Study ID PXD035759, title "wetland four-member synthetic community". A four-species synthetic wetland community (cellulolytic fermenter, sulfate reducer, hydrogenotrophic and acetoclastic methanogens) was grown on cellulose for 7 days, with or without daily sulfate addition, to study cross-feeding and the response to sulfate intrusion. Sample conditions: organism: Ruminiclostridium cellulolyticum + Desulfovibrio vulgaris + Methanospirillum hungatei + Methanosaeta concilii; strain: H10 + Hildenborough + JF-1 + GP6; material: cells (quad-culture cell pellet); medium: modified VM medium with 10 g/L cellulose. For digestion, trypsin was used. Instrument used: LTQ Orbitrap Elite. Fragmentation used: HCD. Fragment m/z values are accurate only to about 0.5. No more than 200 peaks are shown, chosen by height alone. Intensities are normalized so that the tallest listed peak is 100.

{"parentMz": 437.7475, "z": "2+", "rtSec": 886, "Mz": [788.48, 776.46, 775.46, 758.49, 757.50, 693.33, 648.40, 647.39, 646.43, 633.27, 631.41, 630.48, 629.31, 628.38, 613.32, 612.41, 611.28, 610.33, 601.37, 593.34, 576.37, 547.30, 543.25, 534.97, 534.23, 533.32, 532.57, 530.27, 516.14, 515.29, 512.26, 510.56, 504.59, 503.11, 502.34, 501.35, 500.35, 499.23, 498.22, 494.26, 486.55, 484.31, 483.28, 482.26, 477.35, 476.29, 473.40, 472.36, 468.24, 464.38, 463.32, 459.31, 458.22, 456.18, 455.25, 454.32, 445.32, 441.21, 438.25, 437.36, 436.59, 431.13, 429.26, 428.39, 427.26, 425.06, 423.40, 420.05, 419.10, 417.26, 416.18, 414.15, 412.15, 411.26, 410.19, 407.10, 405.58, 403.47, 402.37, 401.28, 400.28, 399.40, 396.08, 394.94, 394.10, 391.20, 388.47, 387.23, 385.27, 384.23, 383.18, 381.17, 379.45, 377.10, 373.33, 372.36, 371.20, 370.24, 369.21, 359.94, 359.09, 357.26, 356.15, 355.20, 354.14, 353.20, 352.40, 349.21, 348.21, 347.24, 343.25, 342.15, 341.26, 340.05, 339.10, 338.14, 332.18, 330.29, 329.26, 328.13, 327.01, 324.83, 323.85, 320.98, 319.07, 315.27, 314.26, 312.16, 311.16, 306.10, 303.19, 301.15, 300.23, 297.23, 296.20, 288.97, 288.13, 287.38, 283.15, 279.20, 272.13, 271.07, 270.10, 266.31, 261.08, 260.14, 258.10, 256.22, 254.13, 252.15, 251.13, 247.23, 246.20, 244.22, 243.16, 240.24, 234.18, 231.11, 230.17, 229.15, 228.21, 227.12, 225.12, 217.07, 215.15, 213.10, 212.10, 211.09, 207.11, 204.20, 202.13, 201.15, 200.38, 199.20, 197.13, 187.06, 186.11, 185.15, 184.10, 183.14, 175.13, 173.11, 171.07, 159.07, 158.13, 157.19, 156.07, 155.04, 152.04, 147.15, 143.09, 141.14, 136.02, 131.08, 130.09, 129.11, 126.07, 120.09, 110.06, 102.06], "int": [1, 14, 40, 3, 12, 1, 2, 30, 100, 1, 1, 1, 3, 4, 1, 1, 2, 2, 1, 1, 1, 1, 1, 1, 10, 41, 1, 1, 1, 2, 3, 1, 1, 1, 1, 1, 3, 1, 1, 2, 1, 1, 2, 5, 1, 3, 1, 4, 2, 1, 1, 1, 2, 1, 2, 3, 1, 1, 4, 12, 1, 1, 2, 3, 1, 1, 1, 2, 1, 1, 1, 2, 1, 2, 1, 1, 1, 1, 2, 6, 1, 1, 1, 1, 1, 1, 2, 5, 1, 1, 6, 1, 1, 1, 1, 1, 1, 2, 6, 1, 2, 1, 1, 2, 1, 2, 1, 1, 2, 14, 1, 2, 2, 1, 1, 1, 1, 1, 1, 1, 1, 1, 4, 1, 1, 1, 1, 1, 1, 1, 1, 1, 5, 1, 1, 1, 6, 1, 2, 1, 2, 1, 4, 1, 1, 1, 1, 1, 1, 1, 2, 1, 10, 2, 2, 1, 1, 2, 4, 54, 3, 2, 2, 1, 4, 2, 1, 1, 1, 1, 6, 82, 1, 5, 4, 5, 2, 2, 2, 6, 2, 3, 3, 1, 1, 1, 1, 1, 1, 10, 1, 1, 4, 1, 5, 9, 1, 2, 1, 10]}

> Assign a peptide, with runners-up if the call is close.
VEIGETVK - confident

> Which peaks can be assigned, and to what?
  646.43 y6
  201.15 a2
  229.15 b2
  533.32 y5
  775.46 y7
  647.39 y6 13C
  347.24 y3
  776.46 y7 13C
  757.50 y7-H2O
  246.20 y2
  147.15 y1
  534.23 y5 13C
  129.11 y1-H2O
  628.38 y6-H2O
  500.35 a5
  228.21 y2-H2O
  476.29 y4
  477.35 y4 13C

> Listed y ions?
y1, y2, y3, y4, y5, y6 and y7.

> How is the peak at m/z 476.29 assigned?
Peak m/z 476.29 -> y4: the last 4 residues (ETVK), charge 1+.